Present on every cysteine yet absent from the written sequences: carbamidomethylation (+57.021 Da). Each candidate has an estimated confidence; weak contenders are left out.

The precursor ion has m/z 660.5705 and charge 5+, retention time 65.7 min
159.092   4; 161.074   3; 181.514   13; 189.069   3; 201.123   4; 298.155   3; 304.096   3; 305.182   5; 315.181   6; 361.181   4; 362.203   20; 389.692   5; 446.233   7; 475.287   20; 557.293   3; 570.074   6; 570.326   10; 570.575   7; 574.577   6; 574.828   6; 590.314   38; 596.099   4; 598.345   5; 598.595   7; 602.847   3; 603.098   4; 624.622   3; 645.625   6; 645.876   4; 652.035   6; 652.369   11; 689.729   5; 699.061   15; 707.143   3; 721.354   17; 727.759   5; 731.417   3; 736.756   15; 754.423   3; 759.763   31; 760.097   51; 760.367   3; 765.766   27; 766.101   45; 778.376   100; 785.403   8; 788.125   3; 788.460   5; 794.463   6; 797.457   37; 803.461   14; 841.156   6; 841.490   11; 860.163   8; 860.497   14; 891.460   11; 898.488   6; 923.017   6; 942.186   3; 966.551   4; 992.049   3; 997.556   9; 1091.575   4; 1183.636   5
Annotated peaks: W immonium at 159.092, internal GM-CO at 161.074, internal GM at 189.069, internal IS at 201.123, internal GMD at 304.096, y3+ at 305.182, internal WK at 315.181, y7++ at 361.181, y4+ at 362.203, y8++ at 389.692, y9++ at 446.233, y5+ at 475.287, b5+ at 557.293, y6+ at 590.314, b6-H2O+ at 652.369, b18+++ at 699.061, y7+ at 721.354, b19+++ at 736.756, y8-H2O+ at 760.367, b20+++ at 765.766, b20+++ 13C at 766.101, y8+ at 778.376, b7+ at 785.403, b21+++ at 803.461, b22+++ at 841.156, b22+++ 13C at 841.490, b23+++ at 860.163, b23+++ 13C at 860.497, y9+ at 891.460, b8+ at 898.488, b16++ at 923.017, b25+++ at 942.186, b9+ at 997.556, y11+ at 1091.575, b10+ at 1183.636
What it could be:
  KADELLDLVWKPIHSVHLISLIGMDLGGTK (confident)
Modifications: none
Elemental formula: C151H248N38O42S
Calculated monoisotopic mass: 3297.8159 Da
Matched intensity: 65%
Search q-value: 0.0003

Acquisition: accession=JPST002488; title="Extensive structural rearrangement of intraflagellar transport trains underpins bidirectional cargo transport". The sample originates from Chlamydomonas reinhardtii. Deciliated cilia cross-linked in situ with 1 mM DSSO, acetone precipitated, reduced, alkylated, digested with trypsin/LysC, C18 desalted, fractionated by Superdex 30 size exclusion chromatography; Orbitrap Eclipse LC-MS with FAIMS at several compensation voltages. Recorded for this sample: strain: CC-4422 (dhc1b-3, mt+); genotype: dhc1b-3 temperature-sensitive dynein-2 heavy chain mutant; material: cilia; treatment: 34 °C for 10 hours, in situ DSSO cross-linking; medium: Tris-acetate-phosphate (TAP); extract: DSSO cross-linked peptides, size exclusion chromatography fraction; fraction: SEC B2. The protease here was trypsin. Measurements were performed with Orbitrap Eclipse as the instrument.